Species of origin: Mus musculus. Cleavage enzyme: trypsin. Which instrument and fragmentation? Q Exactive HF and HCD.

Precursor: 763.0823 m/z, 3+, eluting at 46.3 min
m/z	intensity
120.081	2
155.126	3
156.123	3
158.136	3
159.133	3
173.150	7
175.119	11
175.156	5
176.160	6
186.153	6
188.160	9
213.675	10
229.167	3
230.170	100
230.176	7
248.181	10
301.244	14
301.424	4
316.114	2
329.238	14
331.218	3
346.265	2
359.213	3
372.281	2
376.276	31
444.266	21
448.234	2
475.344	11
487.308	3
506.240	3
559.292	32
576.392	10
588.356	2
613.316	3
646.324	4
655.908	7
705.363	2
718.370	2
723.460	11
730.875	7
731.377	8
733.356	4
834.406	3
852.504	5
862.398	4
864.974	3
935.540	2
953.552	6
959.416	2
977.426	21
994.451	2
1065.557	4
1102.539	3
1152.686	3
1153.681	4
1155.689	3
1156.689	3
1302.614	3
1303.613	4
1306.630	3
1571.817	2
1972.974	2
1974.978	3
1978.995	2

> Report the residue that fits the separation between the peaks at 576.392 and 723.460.
The residue mass of phenylalanine (F) is 147.068, which matches the gap of 147.068.

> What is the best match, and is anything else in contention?
(tmt)-VDDSSEDK(tmt)TEFTVK(tmt)
Estimated confidence: secure

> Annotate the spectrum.
cleaved tag	230.170
b(3)	559.292
y(1)	376.276
b(2)	444.266
b(7)	977.426
b(1)	329.238
a(1)	301.244
y(4)	723.460
y(2)	475.344
y(3)	576.392
y(7)++	655.908
y(6)	953.552
y(5)	852.504
b(4)	646.324
b(6)	862.398
b(5)	733.356
y(11)++	864.974
a(6)	834.406
internal K(tmt)TE	588.356
b(7)-H2O	959.416
a(5)	705.363
y(6)-H2O	935.540
b(9)++	718.370
F immonium	120.081

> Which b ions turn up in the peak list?
b1, b2, b3, b4, b5, b6, b7 and b9.